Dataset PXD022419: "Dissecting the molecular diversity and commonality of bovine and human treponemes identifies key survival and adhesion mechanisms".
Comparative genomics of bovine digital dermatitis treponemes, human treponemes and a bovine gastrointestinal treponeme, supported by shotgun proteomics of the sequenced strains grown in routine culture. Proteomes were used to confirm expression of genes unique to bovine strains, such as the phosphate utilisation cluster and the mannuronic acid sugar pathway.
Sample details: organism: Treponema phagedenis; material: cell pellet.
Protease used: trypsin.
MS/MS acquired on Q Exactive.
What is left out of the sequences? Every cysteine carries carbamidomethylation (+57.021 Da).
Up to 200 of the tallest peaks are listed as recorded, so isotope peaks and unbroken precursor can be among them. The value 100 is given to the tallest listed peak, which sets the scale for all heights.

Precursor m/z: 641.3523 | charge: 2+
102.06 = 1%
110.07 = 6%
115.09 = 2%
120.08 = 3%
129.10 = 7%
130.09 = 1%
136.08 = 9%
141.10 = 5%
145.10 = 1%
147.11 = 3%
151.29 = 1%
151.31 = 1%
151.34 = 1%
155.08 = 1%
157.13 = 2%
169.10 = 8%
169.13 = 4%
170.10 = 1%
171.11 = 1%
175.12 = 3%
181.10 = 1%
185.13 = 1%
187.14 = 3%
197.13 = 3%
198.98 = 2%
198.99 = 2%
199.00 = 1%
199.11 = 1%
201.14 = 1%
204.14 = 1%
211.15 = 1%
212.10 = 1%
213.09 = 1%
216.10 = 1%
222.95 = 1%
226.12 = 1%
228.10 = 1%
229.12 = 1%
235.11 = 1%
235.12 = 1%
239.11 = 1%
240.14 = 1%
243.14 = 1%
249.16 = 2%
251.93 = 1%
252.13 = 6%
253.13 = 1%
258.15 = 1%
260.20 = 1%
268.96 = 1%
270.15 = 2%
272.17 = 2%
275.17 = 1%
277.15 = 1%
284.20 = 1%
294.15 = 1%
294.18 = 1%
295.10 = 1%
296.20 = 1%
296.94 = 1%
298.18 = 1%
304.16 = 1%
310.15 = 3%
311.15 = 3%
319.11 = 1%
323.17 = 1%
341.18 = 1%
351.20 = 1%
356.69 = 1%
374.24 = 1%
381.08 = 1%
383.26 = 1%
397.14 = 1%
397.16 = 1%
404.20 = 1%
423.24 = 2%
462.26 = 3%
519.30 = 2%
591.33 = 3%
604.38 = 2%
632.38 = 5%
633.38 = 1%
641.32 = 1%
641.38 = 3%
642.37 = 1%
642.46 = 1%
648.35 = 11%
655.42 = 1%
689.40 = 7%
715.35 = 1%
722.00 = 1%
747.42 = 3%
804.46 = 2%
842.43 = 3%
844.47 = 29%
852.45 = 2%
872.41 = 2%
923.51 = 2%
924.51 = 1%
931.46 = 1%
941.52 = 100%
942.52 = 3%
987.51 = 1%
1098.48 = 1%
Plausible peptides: {"ATPAPPVGPALGPH": "98%"}
PTMs: none
Formula: C59H92N16O16
Monoisotopic mass: 1280.6877 Da
Mass error: +1.8 ppm
Matched intensity: 65%
Cleavage: one end was not made by the enzyme
Ions assigned: 253.13 is y2; 310.15 is y3; 423.24 is y4; 591.33 is y6; 648.35 is y7; 747.42 is y8; 844.47 is y9; 941.52 is y10; 270.15 is b3; 341.18 is b4; 235.12 is y2-H2O; 155.08 is b2-H2O; 252.13 is b3-H2O; 323.17 is b4-H2O; 145.10 is a2; 141.10 is int(PA-CO); 157.13 is int(AL-CO); 169.10 is int(PA); 169.13 is int(PV-CO); 171.11 is int(LG); 181.10 is int(TP-H2O); 185.13 is int(AL); 197.13 is int(PV); 199.11 is int(TP); 226.12 is int(GPA); 294.18 is int(PPV); 351.20 is int(PPVG); 519.30 is int(PAPPVG); 110.07 is Imm-H; 170.10 is int(PA) isotope; 942.52 is y10 isotope